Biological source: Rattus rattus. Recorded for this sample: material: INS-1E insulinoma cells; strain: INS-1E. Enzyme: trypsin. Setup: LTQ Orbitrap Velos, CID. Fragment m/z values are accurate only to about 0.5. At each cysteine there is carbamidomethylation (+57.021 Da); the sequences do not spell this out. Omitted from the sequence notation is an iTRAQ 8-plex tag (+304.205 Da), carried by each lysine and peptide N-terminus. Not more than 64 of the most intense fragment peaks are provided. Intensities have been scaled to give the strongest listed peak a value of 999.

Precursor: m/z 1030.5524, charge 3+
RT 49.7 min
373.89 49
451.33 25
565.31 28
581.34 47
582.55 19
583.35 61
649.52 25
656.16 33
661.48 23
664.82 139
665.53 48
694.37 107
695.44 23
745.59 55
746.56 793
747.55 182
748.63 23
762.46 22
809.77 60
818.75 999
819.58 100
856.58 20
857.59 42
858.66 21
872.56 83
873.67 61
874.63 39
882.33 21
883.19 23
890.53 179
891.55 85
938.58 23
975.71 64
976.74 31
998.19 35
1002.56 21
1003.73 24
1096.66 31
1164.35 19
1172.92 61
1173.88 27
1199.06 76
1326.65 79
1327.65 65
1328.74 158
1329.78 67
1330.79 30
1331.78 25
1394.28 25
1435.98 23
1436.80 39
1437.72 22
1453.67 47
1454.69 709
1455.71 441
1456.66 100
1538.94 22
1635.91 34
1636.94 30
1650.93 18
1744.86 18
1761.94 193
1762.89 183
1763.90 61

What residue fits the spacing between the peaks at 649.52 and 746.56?
Gap of 97.04 observed, consistent with residue mass 97.05 for proline (P).

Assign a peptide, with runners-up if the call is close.
FELPM[+15.9949]GTTEQPPLPQQTQPPTK
Certainty: 0.99

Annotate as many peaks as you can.
451.33 -> y1 | 649.52 -> y3 | 746.56 -> y4 | 373.89 -> y4^2 | 975.71 -> y6 | 1328.74 -> y9 | 664.82 -> y9^2 | 1538.94 -> y11 | 1635.91 -> y12 | 818.75 -> y12^2 | 581.34 -> b2 | 694.37 -> b3 | 938.58 -> b5 | 1096.66 -> b7 | 1326.65 -> b9 | 1454.69 -> b10 | 1761.94 -> b13 | 856.58 -> y5-18 | 857.59 -> y5-17 | 1744.86 -> b13-17 | 872.56 -> b13-18^2 | 695.44 -> b3 iso1 | 747.55 -> y4 iso1 | 858.66 -> y5-17 iso1 | 976.74 -> y6 iso1 | 1327.65 -> b9 iso1 | 1329.78 -> y9 iso1 | 1455.71 -> b10 iso1 | 1636.94 -> y12 iso1 | 1762.89 -> b13 iso1

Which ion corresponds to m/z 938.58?
You are looking at b5 at m/z 938.58, which corresponds to the first 5 residues (FELPM), charge 1+.

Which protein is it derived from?
Cleavage and polyadenylation specificity factor subunit 4 (Cpsf4, Q5FVR7, Rattus norvegicus), residues 169 to 190 (other genes whose proteins hold it: 2).